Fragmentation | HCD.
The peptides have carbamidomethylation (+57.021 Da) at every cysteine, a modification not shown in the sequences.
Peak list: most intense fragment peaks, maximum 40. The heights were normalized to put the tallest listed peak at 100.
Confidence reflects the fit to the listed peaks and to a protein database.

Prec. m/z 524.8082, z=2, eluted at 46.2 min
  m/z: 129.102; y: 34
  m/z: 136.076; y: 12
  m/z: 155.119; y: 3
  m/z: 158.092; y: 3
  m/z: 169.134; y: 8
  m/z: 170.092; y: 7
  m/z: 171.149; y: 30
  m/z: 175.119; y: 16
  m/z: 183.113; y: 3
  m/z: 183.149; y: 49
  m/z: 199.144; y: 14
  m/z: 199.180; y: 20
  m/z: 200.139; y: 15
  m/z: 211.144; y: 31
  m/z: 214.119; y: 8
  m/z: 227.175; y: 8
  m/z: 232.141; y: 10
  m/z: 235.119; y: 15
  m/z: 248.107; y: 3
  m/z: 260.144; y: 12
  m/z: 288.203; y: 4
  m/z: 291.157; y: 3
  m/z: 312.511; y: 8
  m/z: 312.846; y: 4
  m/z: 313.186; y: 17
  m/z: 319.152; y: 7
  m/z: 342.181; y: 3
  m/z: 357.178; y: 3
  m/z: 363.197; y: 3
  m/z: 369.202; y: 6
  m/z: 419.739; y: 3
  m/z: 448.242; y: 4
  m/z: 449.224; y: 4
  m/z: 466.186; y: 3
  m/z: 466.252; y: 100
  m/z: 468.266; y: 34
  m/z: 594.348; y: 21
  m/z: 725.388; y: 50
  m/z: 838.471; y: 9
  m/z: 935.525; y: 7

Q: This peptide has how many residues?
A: Peptide length = 9 residues.

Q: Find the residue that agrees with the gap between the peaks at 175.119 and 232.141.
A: gap=57.022; residue=glycine (G); residue mass=57.021

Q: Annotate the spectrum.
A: y1 +R at 175.119 | y2 +G at 232.141 | y3 +H at 369.202 | y4 +P at 466.252 | y5 +K at 594.348 | y6 +M at 725.388 | y6^2 at 363.197 | y7 +I at 838.471 | y7^2 at 419.739 | y8 +P at 935.525 | y8^2 at 468.266 | b2 +LP at 211.144 | y1-NH3 at 158.092 | y4-H2O at 448.242 | y4-NH3 at 449.224 | a2 at 183.149 | int. PH at 235.119 | int. MK at 260.144

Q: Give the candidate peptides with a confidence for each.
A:
1. LPIMKPHGR, probability 99%

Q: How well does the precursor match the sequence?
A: With a calculated m/z of 524.8079, the error comes to +0.7 ppm.